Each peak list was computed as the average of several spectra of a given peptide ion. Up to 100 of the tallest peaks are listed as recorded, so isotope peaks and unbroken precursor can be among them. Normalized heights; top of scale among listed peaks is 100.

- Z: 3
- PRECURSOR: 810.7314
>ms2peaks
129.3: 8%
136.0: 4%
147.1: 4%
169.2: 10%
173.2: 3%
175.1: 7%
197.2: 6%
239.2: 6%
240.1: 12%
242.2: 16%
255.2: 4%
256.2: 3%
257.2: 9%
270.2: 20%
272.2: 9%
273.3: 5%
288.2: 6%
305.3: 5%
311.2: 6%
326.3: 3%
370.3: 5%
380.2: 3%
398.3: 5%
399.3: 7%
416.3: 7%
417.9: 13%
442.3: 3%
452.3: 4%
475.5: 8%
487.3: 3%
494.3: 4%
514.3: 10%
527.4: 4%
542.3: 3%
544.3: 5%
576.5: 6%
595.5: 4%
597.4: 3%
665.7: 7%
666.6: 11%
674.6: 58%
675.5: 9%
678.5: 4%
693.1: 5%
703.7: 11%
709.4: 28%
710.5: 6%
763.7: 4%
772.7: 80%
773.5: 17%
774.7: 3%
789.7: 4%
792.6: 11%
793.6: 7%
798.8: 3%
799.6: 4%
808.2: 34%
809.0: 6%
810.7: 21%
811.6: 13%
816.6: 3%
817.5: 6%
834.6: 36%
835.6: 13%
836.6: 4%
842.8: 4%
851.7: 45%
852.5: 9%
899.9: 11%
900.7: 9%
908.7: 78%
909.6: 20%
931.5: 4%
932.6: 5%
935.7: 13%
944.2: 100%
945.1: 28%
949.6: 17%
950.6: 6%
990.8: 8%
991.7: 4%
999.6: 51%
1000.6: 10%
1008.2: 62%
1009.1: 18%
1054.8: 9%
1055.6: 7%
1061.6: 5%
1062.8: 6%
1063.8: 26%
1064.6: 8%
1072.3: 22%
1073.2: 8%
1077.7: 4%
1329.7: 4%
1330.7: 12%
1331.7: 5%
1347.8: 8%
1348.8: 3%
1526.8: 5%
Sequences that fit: {"SSIQQANSAPVPVSDDGWYRPR": 0.99}
Modified residues: none; Bond coverage: 11 of 21; From protein: Indole-3-acetaldehyde oxidase (AO2, O23888); Location: 227-248; Taxon: Zea mays; Stretches of unproven order: S1-I3, P10-V11, P12-D15, G17-R20, P21-R22
Identified fragments:
136.0: Imm-Y
147.1: a2
255.2: y2-17
270.2: b3-18
272.2: y2
288.2: b3
398.3: b4-18
416.3: b4
417.9: y6^2
475.5: y7^2
542.3: b11^2
544.3: b5
674.6: y11^2
772.7: y13^2
808.2: y14^2
834.6: y6
835.6: y6 isotope
851.7: y15^2
899.9: y16-17^2 or y16-18^2
908.7: y16^2
931.5: y7-18
944.2: y17^2
949.6: y7
950.6: y7 isotope
1008.2: y18^2
1072.3: y19^2
1330.7: y11-17
1331.7: y11-17 isotope
1347.8: y11

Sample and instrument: The sample was taken from Zea mays. The method of fragmentation was HCD. Fragment masses are of low resolution, good to about 0.5 m/z.